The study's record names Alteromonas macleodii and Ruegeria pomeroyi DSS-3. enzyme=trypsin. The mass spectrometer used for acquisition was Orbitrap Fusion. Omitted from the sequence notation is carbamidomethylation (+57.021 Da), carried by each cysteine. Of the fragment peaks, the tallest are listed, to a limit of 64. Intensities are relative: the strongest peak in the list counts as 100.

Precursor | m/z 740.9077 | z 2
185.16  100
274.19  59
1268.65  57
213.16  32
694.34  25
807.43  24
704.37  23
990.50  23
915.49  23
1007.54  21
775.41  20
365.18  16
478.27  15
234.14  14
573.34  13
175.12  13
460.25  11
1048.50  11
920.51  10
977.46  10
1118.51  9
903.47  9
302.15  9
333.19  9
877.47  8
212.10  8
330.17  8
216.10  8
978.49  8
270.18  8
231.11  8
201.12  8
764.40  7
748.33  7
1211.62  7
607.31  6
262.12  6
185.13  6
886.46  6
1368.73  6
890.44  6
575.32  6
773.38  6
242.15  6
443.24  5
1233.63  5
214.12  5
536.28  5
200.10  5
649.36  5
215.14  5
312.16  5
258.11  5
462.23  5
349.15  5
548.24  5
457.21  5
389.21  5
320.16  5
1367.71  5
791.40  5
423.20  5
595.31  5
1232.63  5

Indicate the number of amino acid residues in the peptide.
Residue count: 14.

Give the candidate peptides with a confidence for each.
IVGGFSLLSEIMSK
P(correct): 99%

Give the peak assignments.
| m/z | ion |
|---|---|
| 185.16 | a2+ |
| 1268.65 | y12+ |
| 213.16 | b2+ |
| 694.34 | y6+ |
| 807.43 | y7+ |
| 1007.54 | y9+ |
| 365.18 | y3+ |
| 478.27 | y4+ |
| 234.14 | y2+ |
| 920.51 | y8+ |
| 330.17 | int(LSE) |
| 270.18 | b3+ |
| 201.12 | int(SL) |
| 1211.62 | y11+ |
| 607.31 | y5+ |
| 262.12 | int(GGF) |
| 214.12 | int(VGG) |
| 312.16 | int(LSE-H2O) |
| 1367.71 | y13+ |
Apparently also in the isolation window: FGSGAQAELQEISQAMLADVR/3 at m/z 741.04, with y1+ 175.12, y2+ 274.19, b4+ 349.15, y3+ 389.21, y4+ 460.25, b6+ 548.24, y5+ 573.34, y6+ 704.37, b8+ 748.33, y7+ 775.41, y8+ 903.47, y9+ 990.50, b11+ 1118.51, y11+ 1232.63